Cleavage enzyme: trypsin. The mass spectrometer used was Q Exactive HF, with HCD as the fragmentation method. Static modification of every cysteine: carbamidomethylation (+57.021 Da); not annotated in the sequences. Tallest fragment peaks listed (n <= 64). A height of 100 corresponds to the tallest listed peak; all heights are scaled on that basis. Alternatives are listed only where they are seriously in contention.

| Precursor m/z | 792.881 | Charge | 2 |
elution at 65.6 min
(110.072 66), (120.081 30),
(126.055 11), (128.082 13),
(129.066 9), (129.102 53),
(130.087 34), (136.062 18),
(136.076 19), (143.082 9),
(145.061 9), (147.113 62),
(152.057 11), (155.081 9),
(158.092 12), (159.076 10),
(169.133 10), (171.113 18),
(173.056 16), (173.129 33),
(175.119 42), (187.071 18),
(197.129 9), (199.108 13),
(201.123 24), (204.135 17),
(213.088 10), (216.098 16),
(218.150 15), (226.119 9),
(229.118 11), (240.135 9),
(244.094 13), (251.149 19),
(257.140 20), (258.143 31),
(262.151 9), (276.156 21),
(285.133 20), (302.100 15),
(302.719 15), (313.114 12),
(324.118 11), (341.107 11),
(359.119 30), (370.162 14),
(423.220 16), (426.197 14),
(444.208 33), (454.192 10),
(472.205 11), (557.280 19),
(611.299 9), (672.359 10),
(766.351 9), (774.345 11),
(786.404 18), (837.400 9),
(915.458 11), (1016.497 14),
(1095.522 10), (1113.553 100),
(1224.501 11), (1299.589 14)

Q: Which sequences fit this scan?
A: N[Deamidated]GEGLPTEGGPAAGASAK (0.98)

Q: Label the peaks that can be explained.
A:
129.102	y1-18
130.087	y1-17
145.061	a2
147.113	y1
173.056	b2
201.123	y2-17
216.098	int. GAS
218.150	y2
226.119	int. GPA
240.135	int. PAA
244.094	int. GEG
302.100	b3
341.107	b4-18
359.119	b4
444.208	a5
454.192	b5-18
472.205	b5
557.280	y13(2+)
672.359	y8
786.404	y10
915.458	y11
1016.497	y12
1113.553	y13

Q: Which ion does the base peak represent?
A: The peak at m/z 1113.553 is assigned to y13, which represents the last 13 residues (PTEGGPAAGASAK), charge 1+.

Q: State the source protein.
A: Microtubule End Binding Protein (ebp-1, Q9GRZ1, Caenorhabditis elegans), residues 134 to 151 (shared; other genes: 1).